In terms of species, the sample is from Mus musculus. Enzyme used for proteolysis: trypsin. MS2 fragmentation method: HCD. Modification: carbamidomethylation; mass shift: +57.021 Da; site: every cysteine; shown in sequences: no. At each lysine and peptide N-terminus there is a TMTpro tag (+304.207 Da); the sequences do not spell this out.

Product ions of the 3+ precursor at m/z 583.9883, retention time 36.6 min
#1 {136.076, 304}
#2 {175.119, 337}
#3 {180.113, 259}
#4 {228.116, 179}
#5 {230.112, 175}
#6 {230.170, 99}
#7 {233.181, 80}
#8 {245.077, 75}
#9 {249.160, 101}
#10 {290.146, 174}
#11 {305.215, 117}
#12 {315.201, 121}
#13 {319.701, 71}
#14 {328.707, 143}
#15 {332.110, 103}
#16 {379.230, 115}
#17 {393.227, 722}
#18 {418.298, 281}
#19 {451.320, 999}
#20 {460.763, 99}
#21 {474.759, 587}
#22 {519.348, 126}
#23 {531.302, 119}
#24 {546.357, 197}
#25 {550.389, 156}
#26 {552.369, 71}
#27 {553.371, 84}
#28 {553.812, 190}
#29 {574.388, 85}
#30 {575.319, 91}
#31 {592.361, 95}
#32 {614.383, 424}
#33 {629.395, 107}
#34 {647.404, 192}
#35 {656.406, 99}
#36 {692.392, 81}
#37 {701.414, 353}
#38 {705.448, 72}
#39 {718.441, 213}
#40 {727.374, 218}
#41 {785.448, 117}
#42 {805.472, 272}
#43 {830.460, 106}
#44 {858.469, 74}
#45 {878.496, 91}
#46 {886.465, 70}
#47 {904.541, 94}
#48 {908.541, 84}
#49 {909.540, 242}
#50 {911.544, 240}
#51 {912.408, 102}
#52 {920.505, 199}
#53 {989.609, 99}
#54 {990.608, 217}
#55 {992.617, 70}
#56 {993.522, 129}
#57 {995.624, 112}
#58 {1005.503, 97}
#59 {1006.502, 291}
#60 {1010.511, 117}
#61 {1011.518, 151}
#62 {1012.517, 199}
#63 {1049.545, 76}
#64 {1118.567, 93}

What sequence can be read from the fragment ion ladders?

Precursor at m/z 583.9883 and 3+, hence neutral mass 1748.943 Da.

y series (read from the C-terminus; start 19.018, water plus a proton):
y1 451.320: +432.302 = K(+304.21)
y2 614.383: +163.063 = Y
y3 701.414: +87.031 = S
y4 830.460: +129.046 = E
From the last y ion up to MH+: 919.49 = a gap, left open

b series, read from the N-terminus, starting from a proton (1.007):
b1 418.298: +417.291 = L/I with the terminal +304.21
b2 546.357: +128.059 = Q
b3 647.404: +101.047 = T
b4 718.441: +71.037 = A
b5 805.472: +87.031 = S
b6 920.505: +115.033 = D
b7 1049.545: +129.040 = E
Subtracting water and the last b ion from MH+: 682.39 = a gap, left open

The sequence assigned to this spectrum is LQTASDESYK, and its computed mass is 1748.944 Da. The ladders do not distinguish L from I.

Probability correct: 0.99
Assigned peaks: y1 at 451.320 | y2 at 614.383 | y3 at 701.414 | imm(Y) at 136.076 | b1 at 418.298 | b5 at 805.472 | b4 at 718.441 | b6 at 920.505 | b2 at 546.357 | b3 at 647.404 | intact tag at 305.215 | b3-H2O at 629.395 | y4 at 830.460 | internal-SDE at 332.110 | b8-H2O at 1118.567 | b7 at 1049.545